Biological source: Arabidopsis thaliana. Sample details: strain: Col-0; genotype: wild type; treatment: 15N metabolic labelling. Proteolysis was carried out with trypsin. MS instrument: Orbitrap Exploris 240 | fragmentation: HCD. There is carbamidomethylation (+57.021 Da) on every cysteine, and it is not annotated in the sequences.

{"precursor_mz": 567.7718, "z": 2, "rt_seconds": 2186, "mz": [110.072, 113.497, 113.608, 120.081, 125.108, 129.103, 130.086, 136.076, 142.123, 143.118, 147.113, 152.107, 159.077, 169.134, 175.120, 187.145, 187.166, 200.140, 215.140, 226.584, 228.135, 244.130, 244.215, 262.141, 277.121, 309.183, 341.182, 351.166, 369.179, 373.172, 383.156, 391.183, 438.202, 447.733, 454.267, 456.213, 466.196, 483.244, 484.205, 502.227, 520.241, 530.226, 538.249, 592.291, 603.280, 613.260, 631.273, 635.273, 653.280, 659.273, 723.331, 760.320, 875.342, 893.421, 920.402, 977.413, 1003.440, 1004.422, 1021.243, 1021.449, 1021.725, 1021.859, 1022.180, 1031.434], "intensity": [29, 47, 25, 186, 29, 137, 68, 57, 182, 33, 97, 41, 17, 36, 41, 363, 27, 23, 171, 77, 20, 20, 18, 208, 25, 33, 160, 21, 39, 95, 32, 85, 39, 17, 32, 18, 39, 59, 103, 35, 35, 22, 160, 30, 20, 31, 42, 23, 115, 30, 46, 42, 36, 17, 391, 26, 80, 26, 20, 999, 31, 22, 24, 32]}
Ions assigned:
y1+ +K 147.113
y2+ +D 262.141
y3+ +E 391.183
y4+ +F 538.249
y5+ +D 653.280
y8+ +N(-nh3)GL 920.402
y9+ +T 1021.449
b2+ +IT 215.140
b4+ +N(-nh3)G 369.179
y1-H2O+ 129.103
y1-NH3+ 130.086
y2-H2O+ 244.130
y3-H2O+ 373.172
y4-H2O+ 520.241
y5-H2O+ 635.273
y9-H2O+ 1003.440
y9-NH3+ 1004.422
y9-H2O++ 502.227
b4-H2O+ 351.166
a2+ 187.145
a4+ 341.182
internal-FE 277.121
internal-N(-nh3)GLD 383.156
immonium F 120.081
Proposed peptide: ITN(-nh3)GLDFEDK
ID confidence: leaning
Measured neutral mass: 1133.529 Da